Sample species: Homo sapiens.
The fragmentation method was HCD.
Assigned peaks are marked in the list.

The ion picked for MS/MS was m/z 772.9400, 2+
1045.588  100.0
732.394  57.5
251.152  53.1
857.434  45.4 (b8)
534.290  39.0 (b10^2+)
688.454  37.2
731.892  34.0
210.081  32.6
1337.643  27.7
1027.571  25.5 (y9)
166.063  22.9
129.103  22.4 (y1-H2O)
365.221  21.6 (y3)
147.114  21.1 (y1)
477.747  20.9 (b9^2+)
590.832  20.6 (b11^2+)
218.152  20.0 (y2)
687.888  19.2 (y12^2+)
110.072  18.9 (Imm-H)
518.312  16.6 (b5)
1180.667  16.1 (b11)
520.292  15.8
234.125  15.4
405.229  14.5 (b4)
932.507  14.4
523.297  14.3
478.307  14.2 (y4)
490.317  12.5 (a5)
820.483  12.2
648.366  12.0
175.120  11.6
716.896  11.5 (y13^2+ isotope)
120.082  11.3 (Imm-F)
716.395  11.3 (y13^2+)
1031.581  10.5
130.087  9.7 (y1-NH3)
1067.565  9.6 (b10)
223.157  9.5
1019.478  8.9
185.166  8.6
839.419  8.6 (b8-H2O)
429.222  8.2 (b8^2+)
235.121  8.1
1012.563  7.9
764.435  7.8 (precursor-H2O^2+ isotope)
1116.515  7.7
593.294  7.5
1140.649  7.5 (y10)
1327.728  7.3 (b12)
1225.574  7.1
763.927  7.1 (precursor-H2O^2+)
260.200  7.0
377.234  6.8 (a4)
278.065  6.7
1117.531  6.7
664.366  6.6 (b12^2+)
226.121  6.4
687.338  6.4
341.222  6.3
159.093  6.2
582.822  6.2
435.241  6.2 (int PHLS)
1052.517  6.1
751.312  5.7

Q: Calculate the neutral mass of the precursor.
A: The calculation (m/z − 1.00728) × 2 returns 1543.865 Da.

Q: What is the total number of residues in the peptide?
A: It contains 14 residues.

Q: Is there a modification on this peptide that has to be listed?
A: Nope.

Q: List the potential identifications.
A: LGPHLSHDPILFAK
Posterior probability: 99%

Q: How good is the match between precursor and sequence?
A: +9.3 ppm, based on a calculated m/z of 772.9328.

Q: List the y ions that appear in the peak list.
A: y1, y2, y3, y4, y9, y10, y12 and y13.

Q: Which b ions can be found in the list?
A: b4, b5, b8, b9, b10, b11 and b12.